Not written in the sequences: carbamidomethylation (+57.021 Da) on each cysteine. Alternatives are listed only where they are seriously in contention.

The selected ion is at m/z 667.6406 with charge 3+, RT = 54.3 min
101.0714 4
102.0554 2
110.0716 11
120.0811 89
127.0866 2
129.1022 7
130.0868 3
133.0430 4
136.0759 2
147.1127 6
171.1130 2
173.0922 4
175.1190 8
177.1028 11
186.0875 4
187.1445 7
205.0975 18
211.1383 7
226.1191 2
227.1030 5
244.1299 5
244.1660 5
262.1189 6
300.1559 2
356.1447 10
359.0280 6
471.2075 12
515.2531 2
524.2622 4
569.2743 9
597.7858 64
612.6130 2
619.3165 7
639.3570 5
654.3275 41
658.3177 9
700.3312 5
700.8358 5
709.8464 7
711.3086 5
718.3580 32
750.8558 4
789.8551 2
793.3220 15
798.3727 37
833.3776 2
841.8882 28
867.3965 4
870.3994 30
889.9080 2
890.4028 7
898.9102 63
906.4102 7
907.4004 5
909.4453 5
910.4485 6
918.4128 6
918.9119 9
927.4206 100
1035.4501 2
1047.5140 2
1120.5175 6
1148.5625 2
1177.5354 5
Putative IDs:
1. FGGGSCQLGGGRGVSTCSTR 99%
PTMs: only the fixed ones
Molecular formula: C78H129N29O29S2
Intensity explained: 77%
Cleavages seen: 12 of 19
Neutral mass: 1999.900 Da
Residues the ladder does not order: G10-R12, G13-V14, S15-T19
Interpreted peaks: 927.4206 (y19^2), 120.0811 (F immonium), 597.7858 (y12^2), 898.9102 (y18^2), 654.3275 (y13^2), 798.3727 (y15^2), 718.3580 (y14^2), 870.3994 (y17^2), 841.8882 (y16^2), 205.0975 (b2), 177.1028 (a2), 569.2743 (y11^2), 918.9119 (y19-NH3^2), 175.1190 (y1), 890.4028 (y18-NH3^2), 709.8464 (y14-NH3^2), 262.1189 (b3), 918.4128 (y19-H2O^2), 1120.5175 (y11-NH3), 1177.5354 (y12-NH3), 711.3086 (y6), 244.1299 (int(GVS)), 867.3965 (y8), 101.0714 (Q immonium), 133.0430 (C(cam) immonium), 171.1130 (int(LG)), 889.9080 (y18-H2O^2), 789.8551 (y15-NH3^2), 226.1191 (int(GVS-H2O)), 833.3776 (y16-NH3^2)

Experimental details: The sample material stems from Homo sapiens. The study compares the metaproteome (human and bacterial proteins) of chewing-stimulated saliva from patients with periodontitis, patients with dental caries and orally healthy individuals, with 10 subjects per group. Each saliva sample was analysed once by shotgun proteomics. Experimental condition: material: stimulated saliva; extract: LysC and trypsin digest; method: nano-LC C18 reversed phase, Q Exactive HF, top12 DDA HCD. Fragmentation was carried out by HCD.